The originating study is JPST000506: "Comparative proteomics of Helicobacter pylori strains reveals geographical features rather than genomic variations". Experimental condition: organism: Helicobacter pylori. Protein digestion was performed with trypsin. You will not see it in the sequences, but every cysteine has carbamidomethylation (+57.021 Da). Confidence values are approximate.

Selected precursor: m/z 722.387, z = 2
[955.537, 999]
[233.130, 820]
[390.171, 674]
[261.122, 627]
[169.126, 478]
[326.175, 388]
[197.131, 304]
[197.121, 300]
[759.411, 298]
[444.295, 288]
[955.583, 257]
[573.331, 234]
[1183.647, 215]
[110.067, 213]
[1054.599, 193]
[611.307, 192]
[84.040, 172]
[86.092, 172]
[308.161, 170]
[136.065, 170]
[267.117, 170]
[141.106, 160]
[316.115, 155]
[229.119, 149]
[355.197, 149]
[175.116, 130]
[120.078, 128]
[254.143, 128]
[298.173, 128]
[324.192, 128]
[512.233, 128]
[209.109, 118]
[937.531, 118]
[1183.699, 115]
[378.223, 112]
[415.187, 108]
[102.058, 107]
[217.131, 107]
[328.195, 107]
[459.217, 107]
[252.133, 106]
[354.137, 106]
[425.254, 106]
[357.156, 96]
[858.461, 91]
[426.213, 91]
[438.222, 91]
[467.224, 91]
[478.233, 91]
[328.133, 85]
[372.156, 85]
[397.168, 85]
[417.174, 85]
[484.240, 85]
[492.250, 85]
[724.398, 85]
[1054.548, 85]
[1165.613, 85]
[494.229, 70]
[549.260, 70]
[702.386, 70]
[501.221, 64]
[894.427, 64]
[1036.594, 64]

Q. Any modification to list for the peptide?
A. Yes, it is modified: oxidation on M1.

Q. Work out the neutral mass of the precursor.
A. 1442.759 Da, the result of (m/z minus 1.00728) times 2.

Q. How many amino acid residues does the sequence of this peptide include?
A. 13 amino acid residues.

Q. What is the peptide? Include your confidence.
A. M[Oxidation]IEVPVGEEVLGR
Match confidence: almost certain

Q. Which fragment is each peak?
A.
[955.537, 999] y9
[233.130, 820] a2
[390.171, 674] b3
[261.122, 627] b2
[169.126, 478] ?
[326.175, 388] b3-64
[197.131, 304] b2-64
[197.121, 300] ?
[759.411, 298] y7
[444.295, 288] y4
[955.583, 257] ?
[573.331, 234] y5
[1183.647, 215] y11
[110.067, 213] ?
[1054.599, 193] y10
[611.307, 192] int PVGEEV
[84.040, 172] ?
[86.092, 172] ?
[308.161, 170] ?
[136.065, 170] ?
[267.117, 170] ?
[141.106, 160] ?
[316.115, 155] int GEE
[229.119, 149] int EV
[355.197, 149] ?
[175.116, 130] y1
[120.078, 128] ?
[254.143, 128] ?
[298.173, 128] ?
[324.192, 128] ?
[512.233, 128] int PVGEE
[209.109, 118] ?
[937.531, 118] y9-18
[1183.699, 115] ?
[378.223, 112] ?
[415.187, 108] int VGEE
[102.058, 107] immonium E
[217.131, 107] ?
[328.195, 107] y3-17
[459.217, 107] ?
[252.133, 106] ?
[354.137, 106] ?
[425.254, 106] ?
[357.156, 96] ?
[858.461, 91] y8
[426.213, 91] ?
[438.222, 91] ?
[467.224, 91] ?
[478.233, 91] ?
[328.133, 85] ?
[372.156, 85] b3-18
[397.168, 85] ?
[417.174, 85] ?
[484.240, 85] ?
[492.250, 85] ?
[724.398, 85] b7-18
[1054.548, 85] ?
[1165.613, 85] y11-18
[494.229, 70] ?
[549.260, 70] ?
[702.386, 70] y6
[501.221, 64] ?
[894.427, 64] ?
[1036.594, 64] y10-18

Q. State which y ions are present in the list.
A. y1, y4, y5, y6, y7, y8, y9, y10 and y11.

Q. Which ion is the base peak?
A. Assignment for m/z 955.537: y9, i.e. the last 9 residues (PVGEEVLGR), charge 1+.